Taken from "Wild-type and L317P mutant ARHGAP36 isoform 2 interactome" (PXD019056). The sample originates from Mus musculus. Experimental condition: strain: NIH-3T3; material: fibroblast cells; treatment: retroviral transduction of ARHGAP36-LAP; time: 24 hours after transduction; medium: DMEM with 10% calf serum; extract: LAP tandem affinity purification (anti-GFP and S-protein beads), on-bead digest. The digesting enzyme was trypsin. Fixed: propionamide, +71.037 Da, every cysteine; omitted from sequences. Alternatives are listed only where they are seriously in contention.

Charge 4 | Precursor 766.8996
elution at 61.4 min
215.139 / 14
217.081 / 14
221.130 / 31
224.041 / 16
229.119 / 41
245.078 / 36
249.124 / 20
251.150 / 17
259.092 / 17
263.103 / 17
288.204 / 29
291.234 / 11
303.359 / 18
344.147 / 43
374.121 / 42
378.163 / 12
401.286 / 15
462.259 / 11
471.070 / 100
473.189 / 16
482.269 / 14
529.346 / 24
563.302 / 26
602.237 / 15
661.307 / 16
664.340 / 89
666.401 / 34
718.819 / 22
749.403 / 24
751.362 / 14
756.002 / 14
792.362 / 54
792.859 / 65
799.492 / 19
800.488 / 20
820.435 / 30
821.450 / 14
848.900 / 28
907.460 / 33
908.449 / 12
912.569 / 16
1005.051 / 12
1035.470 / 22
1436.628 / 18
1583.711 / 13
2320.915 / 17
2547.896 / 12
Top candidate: TLKLTTPTYGDLNHLVSATMSGVTTCLR (low)
Measured neutral mass: 3063.569 Da
Annotated peaks:
215.139,b2
288.204,y2
563.302,y4
664.340,y5
820.435,y7
907.460,y8
1005.051,b19-H2O²⁺